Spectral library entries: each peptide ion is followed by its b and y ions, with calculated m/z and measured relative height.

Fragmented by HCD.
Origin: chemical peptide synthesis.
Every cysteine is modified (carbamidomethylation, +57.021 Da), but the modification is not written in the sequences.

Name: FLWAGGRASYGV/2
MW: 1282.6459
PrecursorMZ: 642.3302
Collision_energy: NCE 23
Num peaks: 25
118.09 2 y1
175.11 11 y2
261.16 43 b2
338.17 8 y3
425.20 3 y4
447.24 33 b3
473.75 2 b9++
496.24 1 y5
512.25 100 y10++
518.28 26 b4
555.28 3 b10++
568.80 7 y11++
575.30 4 b5
583.79 7 b11++
652.34 2 y6
709.36 11 y7
766.38 88 y8
788.42 3 b7
837.42 76 y9
859.46 3 b8
946.49 10 b9
1023.50 76 y10
1109.55 9 b10
1136.58 3 y11
1166.57 3 b11

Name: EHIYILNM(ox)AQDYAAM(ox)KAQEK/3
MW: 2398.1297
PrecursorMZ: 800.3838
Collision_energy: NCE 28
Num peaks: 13
147.11 33 y1
267.11 100 b2
380.19 83 b3
543.26 17 b4
656.34 33 b5
815.86 33 y14++
821.42 17 y7
872.41 67 y15++
892.46 33 y8
928.95 33 y16++
1010.48 100 y17++
1055.52 33 y9
1067.02 67 y18++

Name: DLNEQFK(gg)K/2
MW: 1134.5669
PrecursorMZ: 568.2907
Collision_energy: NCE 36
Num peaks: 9
147.11 53 y1
229.12 64 b2
343.16 22 b3
389.25 100 y2
472.20 16 b4
536.32 79 y3
664.38 12 y4
793.42 53 y5
907.46 63 y6

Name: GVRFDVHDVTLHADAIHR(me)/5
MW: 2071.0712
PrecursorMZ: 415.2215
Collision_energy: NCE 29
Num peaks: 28
157.10 3 b2
163.60 18 y2++
189.13 32 y1
255.66 9 y4++
278.48 19 y7+++
313.17 3 y5++
326.19 66 y2
348.69 13 y6++
406.21 12 b7++
417.22 47 y7++
439.28 12 y3
459.57 3 b12+++
463.73 43 b8++
466.91 10 y12+++
473.76 2 y8++
510.31 17 y4
513.26 16 b9++
521.60 24 b14+++
524.29 11 y9++
563.79 15 b10++
573.82 3 y10++
575.29 100 b5
620.33 3 b11++
625.34 19 y5
631.34 6 y11++
674.36 20 b6
696.38 29 y6
811.42 3 b7

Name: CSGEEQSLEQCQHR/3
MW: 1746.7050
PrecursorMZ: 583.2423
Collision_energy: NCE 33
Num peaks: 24
175.12 38 y1
248.07 40 b2
305.09 14 b3
312.18 27 y2
364.67 6 y5++
429.19 23 y6++
434.13 12 b4
440.24 15 y3
485.73 14 y7++
529.25 44 y8++
563.18 7 b5
593.28 28 y9++
600.27 43 y4
657.80 46 y10++
691.24 6 b6
722.32 24 y11++
728.33 67 y5
750.83 100 y12++
778.27 10 b7
794.34 54 y13++
857.37 84 y6
970.45 32 y7
1057.48 47 y8
1185.54 5 y9

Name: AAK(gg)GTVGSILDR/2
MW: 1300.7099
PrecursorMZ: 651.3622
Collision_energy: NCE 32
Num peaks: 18
143.08 1 b2
175.12 14 y1
290.15 3 y2
385.22 40 b3
403.23 5 y3
442.24 2 b4
516.31 4 y4
543.29 4 b5
580.33 18 y10++
603.35 7 y5
615.84 4 y11++
642.36 6 b6
660.37 40 y6
759.44 22 y7
860.48 21 y8
899.49 10 b9
917.51 100 y9
1159.64 4 y10

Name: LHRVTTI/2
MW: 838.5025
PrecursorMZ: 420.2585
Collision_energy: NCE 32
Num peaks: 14
132.10 34 y1
233.15 27 y2
251.15 25 b2
253.66 4 b4++
295.19 16 y5++
304.19 21 b5++
354.71 21 b6++
363.72 100 y6++
407.25 17 b3
506.32 10 b4
589.37 70 y5
607.37 25 b5
708.42 15 b6
726.43 68 y6